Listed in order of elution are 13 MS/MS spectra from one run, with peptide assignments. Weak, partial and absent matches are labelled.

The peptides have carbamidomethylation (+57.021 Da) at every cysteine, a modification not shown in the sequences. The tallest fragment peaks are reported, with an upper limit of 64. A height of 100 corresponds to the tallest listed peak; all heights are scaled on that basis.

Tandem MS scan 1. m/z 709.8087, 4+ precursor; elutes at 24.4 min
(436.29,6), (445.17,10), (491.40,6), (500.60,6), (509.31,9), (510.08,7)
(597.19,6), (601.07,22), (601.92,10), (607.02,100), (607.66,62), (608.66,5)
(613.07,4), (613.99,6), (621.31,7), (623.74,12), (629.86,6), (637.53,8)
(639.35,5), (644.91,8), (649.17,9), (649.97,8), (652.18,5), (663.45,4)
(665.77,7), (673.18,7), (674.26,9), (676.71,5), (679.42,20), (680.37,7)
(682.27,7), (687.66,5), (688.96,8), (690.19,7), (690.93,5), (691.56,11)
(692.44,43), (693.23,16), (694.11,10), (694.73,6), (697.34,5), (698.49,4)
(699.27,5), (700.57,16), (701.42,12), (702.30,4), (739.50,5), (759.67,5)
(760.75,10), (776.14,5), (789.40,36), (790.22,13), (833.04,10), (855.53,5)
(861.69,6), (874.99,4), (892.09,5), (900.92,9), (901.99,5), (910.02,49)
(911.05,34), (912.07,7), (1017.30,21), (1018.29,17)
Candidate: NEHEYDTQPGSGYGGRPQEYGSGHGR via the M+1 peak
Est. probability: 90%
PTMs: none
Formula: C118H167N39O44
Monoisotopic mass: 2834.2029 Da
Fragment ions:
ion	m/z
y18(3+)	607.02
y18(2+)	910.02
y15(2+)	789.40
b8	1017.30
y13(2+)	679.42
b8 iso1	1018.29
y14(2+)	760.75
b7(2+)	445.17
y16(2+)	833.04
b8(2+)	509.31
y18-H2O(2+)	900.92
b5	673.18
b16(2+)	874.99

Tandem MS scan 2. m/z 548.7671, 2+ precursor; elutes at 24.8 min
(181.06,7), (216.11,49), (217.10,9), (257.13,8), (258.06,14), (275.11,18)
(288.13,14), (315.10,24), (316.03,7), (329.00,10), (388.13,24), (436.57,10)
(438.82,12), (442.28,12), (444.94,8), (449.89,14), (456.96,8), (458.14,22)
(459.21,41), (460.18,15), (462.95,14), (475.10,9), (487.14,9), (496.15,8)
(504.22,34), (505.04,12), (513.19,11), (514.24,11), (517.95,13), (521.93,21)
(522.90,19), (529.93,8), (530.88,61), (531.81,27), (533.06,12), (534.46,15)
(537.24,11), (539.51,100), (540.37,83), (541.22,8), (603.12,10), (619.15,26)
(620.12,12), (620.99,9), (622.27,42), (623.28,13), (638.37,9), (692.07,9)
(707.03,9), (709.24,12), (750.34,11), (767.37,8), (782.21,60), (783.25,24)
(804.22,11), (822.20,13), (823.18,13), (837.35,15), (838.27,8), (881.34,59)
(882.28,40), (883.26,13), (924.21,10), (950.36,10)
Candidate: N(deam)GSSQYAIQK
Est. probability: 99%
PTMs: deamidation on N1
Formula: C46H73N13O18
Monoisotopic mass: 1095.5197 Da
Fragment ions:
ion	m/z
precursor-H2O(2+)	539.51
y5	622.27
y4	459.21
y3	388.13
b5-NH3	458.14
y2	275.11
y4 iso1	460.18
y7	837.35
y2-NH3	258.06
y5 iso1	623.28
b8	822.20
b7	709.24
y6	750.34
b8-H2O	804.22
b9	950.36
b4-H2O	329.00
b5	475.10
y2-H2O	257.13
y7 iso1	838.27
b5-H2O	456.96

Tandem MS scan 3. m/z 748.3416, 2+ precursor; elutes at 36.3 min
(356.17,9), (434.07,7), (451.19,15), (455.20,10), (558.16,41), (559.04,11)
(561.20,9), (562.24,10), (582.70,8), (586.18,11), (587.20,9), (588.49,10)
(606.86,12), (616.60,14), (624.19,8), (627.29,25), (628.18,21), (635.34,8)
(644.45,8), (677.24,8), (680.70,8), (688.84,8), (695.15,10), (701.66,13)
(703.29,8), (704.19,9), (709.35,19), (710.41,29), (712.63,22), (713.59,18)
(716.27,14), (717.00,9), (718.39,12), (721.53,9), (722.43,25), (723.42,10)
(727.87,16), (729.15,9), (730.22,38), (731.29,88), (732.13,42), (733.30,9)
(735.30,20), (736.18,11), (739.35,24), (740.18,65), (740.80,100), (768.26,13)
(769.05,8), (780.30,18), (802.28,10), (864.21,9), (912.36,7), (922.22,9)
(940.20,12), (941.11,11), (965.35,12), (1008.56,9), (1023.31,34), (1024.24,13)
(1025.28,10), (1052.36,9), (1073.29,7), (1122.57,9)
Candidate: EIMVN(deam)QASSCDLK
Est. probability: 50%
Next best: EIMVNQ(deam)ASSCDLK (50%)
Same sequence; the site is what is uncertain.
Fragment ions for the leading candidate:
ion	m/z
precursor-NH3(2+)	740.18
y9	1023.31
y11(2+)	627.29
precursor-H2O(2+)	739.35
y6	709.35
y7	780.30
b6	716.27
y9 iso1	1024.24
b4-H2O	455.20
b3-H2O	356.17
y10	1122.57

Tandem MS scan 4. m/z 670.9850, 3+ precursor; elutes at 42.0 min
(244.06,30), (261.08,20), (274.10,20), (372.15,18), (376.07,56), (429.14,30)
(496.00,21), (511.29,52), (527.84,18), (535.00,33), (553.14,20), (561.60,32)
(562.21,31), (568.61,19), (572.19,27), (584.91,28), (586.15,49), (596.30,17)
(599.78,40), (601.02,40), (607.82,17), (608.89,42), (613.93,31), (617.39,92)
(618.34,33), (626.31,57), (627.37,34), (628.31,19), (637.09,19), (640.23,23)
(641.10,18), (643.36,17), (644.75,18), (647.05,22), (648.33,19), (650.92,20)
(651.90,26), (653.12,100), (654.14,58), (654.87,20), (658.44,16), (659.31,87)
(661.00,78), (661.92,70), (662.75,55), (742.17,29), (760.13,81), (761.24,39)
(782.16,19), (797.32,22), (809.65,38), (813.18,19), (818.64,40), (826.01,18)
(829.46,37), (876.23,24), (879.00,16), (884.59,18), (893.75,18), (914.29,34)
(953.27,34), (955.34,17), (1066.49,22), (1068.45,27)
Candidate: HVLWSN(deam)GPETESPTVDNK
Est. probability: 50%
Fragment ions:
ion	m/z
y7 or b14-H2O(2+)	760.13
b11(2+)	626.31
y3	376.07
b9(2+)	511.29
y11(2+)	608.89
b15(2+)	818.64
b10(2+)	561.60
y2-NH3	244.06
b16(2+)	876.23
y9(2+)	496.00
y2	261.08

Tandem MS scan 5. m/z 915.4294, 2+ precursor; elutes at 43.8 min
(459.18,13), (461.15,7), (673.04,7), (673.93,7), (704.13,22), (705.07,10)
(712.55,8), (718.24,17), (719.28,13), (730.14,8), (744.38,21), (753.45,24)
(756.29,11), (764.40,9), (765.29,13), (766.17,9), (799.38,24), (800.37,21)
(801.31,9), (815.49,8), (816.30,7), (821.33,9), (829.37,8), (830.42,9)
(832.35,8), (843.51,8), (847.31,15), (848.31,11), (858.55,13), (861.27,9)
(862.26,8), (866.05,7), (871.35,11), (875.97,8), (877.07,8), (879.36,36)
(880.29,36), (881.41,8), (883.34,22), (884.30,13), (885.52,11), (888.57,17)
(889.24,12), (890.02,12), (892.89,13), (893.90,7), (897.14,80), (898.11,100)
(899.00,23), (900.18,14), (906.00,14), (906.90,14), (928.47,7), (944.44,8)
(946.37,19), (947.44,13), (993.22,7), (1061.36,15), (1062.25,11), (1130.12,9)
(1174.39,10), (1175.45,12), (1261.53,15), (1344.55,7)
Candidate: APEGDNALDVEGSINEAK via the M+1 peak
Est. probability: 90%
Next best: APEGDN(deam)ALDVEGSINEAK (5%)
Either deamidation, or the instrument picked a heavier isotope.
PTMs: none
Formula: C75H121N21O32
Monoisotopic mass: 1827.8487 Da
Fragment ions for the leading candidate:
ion	m/z
y17(2+)	879.36
b9	883.34
y9	946.37
y7	718.24
y8	847.31
y10	1061.36
precursor-H2O(2+)	906.00
y9 iso1	947.44
b9 iso1	884.30
y10 iso1	1062.25
y11	1174.39
y8-H2O	829.37
y4	461.15
y9-H2O	928.47

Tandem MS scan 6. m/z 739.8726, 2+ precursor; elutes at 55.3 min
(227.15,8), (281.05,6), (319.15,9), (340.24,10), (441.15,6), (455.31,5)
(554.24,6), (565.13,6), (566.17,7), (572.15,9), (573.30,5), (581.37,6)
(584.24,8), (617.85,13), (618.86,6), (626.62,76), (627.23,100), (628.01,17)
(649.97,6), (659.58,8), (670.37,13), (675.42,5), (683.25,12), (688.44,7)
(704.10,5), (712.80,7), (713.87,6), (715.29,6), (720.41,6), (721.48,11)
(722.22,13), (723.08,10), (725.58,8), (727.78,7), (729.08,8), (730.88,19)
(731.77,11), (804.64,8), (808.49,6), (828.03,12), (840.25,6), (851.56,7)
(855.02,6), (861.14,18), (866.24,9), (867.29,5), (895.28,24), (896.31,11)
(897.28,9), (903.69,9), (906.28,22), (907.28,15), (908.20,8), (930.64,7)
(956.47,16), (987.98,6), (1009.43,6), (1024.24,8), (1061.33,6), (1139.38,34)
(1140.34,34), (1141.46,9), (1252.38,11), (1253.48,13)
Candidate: LLLN(deam)ESNEFVGDK
Est. probability: 99%
PTMs: deamidation on N4
Formula: C65H103N15O24
Monoisotopic mass: 1477.7300 Da
Fragment ions:
ion	m/z
y11(2+)	627.23
y10	1139.38
y8	895.28
precursor-H2O(2+)	730.88
y11-H2O(2+)	617.85
y12(2+)	683.25
y11	1252.38
b3	340.24
y3	319.15
y9	1024.24
b2	227.15
b5	584.24
b5-H2O	566.17
y5	565.13
b9	1061.33
b4	455.31

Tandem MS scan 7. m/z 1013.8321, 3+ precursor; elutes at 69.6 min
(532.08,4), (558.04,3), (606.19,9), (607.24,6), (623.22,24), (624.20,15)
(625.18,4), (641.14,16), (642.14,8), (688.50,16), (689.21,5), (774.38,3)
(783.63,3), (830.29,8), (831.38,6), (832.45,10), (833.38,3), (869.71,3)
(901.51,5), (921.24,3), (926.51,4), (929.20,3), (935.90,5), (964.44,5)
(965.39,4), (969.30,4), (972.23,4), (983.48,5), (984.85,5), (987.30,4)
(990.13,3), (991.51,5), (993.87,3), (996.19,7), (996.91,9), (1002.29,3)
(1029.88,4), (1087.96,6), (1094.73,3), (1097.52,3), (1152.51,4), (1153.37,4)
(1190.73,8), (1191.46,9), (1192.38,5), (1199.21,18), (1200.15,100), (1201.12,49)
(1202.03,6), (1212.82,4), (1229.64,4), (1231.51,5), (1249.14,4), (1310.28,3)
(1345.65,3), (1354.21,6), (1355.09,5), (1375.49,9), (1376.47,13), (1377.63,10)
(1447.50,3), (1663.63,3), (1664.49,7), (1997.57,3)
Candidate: GTPTNAVPGAQVSSLWYTGSYQELQAN(deam)AK
Est. probability: 65%
Next best: GTPTNAVPGAQVSSLWYTGSYQELQ(deam)ANAK (10%)
Same sequence; the site is what is uncertain.
Fragment ions for the leading candidate:
ion	m/z
y22(2+)	1200.15
b7-H2O	623.22
b7	641.14
y14(2+)	830.29
b7 iso1	642.14
b26(2+)	1354.21
y5	532.08
y10	1152.51
y7	774.38

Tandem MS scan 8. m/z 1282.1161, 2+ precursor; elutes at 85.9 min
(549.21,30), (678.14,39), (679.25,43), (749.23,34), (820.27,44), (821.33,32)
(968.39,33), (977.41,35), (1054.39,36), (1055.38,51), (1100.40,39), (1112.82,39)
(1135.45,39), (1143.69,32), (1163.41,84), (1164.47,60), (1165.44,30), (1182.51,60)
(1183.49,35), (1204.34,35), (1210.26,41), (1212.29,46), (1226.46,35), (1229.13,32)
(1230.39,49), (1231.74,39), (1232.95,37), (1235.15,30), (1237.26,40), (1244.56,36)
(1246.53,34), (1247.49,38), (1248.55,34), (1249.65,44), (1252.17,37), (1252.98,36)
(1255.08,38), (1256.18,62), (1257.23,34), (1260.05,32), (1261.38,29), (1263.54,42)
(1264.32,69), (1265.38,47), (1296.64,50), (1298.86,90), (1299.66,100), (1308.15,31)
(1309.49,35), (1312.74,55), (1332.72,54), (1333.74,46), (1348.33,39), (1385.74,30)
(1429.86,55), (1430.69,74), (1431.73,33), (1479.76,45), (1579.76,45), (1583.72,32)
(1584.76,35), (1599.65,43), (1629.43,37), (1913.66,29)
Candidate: LYNFISQNSAELQ(deam)SFAAEMGVSR
Est. probability: 60%
Next best: LYNFISQNSAELQSFAAEMGVSR via the M+1 peak (5%)
Either deamidation, or the instrument picked a heavier isotope.
Fragment ions for the leading candidate:
ion	m/z
y12	1296.64
y8	820.27
y6	678.14
y10	1054.39
y15 iso1	1584.76
y7	749.23
y15	1583.72
y5	549.21

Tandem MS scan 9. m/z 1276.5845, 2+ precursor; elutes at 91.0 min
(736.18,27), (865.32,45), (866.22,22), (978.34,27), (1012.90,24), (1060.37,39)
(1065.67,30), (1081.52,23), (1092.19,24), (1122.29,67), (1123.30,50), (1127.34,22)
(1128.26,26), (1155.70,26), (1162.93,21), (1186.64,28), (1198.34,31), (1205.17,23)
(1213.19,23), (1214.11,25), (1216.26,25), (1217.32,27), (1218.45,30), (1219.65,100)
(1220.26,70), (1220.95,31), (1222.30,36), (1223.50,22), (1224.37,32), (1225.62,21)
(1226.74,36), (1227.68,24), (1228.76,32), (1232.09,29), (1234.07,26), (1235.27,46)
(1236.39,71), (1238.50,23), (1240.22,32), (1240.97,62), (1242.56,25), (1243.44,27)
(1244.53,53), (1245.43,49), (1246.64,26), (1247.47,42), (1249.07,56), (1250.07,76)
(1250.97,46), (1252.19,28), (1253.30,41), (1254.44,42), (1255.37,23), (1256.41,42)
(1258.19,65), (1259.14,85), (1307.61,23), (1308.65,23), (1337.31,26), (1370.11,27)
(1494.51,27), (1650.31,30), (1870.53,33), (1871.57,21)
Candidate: SGVFGAYN(deam)YDELLGSLEGNEGFGR
Est. probability: 70%
Fragment ions:
ion	m/z
y11	1122.29
y11 iso1	1123.30
y12	1235.27
y8	865.32
y17	1870.53
y12-H2O	1217.32
y7	736.18
y9	978.34
y20(2+)	1081.52
y8 iso1	866.22
y17 iso1	1871.57

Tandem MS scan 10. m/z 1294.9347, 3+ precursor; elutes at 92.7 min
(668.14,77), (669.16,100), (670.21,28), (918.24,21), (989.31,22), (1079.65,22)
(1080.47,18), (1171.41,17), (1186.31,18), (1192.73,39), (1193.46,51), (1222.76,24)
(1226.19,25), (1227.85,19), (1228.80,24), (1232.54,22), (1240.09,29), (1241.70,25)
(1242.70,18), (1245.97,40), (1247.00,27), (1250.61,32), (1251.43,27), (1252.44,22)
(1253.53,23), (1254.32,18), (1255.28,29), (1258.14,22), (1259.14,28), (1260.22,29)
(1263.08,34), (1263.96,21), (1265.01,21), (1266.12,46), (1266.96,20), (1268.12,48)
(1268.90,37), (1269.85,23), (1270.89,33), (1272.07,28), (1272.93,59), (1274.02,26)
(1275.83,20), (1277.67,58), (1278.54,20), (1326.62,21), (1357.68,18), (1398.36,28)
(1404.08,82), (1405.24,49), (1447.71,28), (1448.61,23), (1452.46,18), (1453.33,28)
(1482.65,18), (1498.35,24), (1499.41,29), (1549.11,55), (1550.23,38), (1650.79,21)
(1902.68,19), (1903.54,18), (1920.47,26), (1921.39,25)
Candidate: EWVQDYVNHYYPEPSLVESDAELQAWWEEIR via the M+2 peak
Est. probability: 40%
Fragment ions:
ion	m/z
b10(2+)	668.14
y20(2+)	1192.73
b20(2+)	1226.19
y7	989.31
y18(2+)	1079.65
y6	918.24
b25(2+)	1482.65
b9	1171.41

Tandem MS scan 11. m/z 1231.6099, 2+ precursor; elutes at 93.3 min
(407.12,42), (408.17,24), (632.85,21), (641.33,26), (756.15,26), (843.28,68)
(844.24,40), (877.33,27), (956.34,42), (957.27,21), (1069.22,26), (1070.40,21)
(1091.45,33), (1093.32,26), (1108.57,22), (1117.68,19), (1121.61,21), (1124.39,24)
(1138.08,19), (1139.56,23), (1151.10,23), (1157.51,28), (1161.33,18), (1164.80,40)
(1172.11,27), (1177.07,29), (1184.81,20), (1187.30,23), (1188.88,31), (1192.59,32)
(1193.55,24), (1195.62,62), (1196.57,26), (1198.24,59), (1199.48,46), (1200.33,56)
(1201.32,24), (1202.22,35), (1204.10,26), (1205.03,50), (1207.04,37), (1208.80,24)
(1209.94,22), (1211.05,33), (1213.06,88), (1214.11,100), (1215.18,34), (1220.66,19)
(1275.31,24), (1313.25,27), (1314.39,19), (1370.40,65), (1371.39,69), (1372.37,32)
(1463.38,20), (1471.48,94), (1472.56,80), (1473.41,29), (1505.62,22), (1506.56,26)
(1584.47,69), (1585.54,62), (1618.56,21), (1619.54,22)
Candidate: MLLYQDIITGDELLSDSFPYK via the M+1 peak
Est. probability: 75%
Fragment ions:
ion	m/z
y13	1471.48
y13 iso1	1472.56
y12 iso1	1371.39
y14	1584.47
y7	843.28
y12	1370.40
y14 iso1	1585.54
y10	1198.24
y3	407.12
y8	956.34
y7 iso1	844.24
b9	1091.45
b7	877.33
y11	1313.25
y9	1069.22
y5	641.33
y6	756.15
b13	1505.62
b14 iso1	1619.54
y8 iso1	957.27
b14	1618.56
y9 iso1	1070.40
y11 iso1	1314.39

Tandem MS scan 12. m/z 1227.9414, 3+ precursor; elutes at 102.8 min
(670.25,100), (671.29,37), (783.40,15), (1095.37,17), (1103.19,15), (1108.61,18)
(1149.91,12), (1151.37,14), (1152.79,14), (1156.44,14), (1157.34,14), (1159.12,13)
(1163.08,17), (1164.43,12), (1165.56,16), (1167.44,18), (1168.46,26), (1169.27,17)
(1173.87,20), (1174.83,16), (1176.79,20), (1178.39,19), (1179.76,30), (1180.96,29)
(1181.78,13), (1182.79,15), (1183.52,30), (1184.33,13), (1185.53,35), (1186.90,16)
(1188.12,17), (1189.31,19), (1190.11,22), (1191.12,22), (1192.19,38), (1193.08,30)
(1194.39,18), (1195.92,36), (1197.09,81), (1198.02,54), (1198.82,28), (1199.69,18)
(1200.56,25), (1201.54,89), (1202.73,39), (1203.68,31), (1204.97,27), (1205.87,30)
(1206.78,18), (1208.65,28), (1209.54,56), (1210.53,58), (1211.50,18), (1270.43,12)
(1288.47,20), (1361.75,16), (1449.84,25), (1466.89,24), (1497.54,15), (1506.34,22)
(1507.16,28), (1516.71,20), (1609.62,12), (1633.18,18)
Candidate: EGYISVTPLGALSPAEVDCQTFFNDWLPGVLER via the M+1 peak
Est. probability: 60%
Fragment ions:
ion	m/z
y6	670.25
b12	1201.54
y20(2+)	1197.09
b12 iso1	1202.73
y6 iso1	671.29
b12-H2O	1183.52
b22(2+)	1168.46
b26(2+)	1449.84
b27(2+)	1506.34
y27(2+)	1516.71
b30(2+)	1633.18
y7	783.40
b12-H2O iso1	1184.33
y29(2+)	1609.62

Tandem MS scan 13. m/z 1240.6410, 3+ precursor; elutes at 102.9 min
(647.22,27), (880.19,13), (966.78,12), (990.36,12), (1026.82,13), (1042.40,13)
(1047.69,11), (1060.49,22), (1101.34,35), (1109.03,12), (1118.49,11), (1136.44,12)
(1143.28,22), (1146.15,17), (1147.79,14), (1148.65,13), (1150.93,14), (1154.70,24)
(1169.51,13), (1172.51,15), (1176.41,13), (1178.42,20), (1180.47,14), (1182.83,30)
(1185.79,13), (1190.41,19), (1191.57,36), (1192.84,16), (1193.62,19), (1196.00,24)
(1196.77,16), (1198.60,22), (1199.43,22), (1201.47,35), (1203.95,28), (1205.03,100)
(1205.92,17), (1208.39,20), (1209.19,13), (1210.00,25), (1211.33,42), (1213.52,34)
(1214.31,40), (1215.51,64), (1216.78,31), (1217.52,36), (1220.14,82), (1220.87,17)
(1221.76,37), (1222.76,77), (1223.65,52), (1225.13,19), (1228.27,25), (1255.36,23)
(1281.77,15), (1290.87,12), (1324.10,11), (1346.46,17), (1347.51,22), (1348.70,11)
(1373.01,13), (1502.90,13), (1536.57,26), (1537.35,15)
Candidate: LPDARPLINVCDRFGFVPDLTHYLYVNNMLR via the M+1 peak
Est. probability: 40%
Fragment ions:
ion	m/z
b28(3+)	1101.34
y5	647.22
y19(2+)	1178.42
y9	1185.79
y17(2+)	1026.82

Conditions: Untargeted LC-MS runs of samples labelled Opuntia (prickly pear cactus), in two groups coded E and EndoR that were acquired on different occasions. The peptides result from digestion with trypsin. How were the ions fragmented? By CID. Low-resolution MS/MS; allow 0.5 m/z on fragment masses.